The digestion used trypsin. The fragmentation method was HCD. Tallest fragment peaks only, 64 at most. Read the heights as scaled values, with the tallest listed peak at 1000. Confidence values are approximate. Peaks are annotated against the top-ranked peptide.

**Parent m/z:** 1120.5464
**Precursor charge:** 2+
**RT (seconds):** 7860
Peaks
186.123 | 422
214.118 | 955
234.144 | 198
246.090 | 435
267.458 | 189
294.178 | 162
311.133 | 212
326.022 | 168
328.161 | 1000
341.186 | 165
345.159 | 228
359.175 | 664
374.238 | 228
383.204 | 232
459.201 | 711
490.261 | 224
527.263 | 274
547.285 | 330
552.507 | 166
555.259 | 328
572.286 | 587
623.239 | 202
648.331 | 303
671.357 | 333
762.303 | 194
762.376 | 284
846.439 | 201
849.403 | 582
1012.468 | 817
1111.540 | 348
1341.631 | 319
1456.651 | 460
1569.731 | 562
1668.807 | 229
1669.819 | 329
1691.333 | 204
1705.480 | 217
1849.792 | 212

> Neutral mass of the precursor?
From (m/z − 1.00728) × 2 we get 2239.078 Da.

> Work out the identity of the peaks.
234.144,y2
490.261,y5
547.285,y6
648.331,y7
762.376,y8
849.403,y9
1012.468,y10
1111.540,y11
1341.631,y13
1456.651,y14
1569.731,y15
1668.807,y16
214.118,b2
328.161,b3
459.201,b4
572.286,b5
671.357,b6
311.133,b3-NH3
555.259,b5-NH3
186.123,a2
246.090,NM internal
345.159,VNM internal
359.175,NML internal
1669.819,y16 iso1

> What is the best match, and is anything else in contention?
NVNMLVLDTEVYSNTGGQASK 0.99

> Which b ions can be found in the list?
b2, b3, b4, b5 and b6.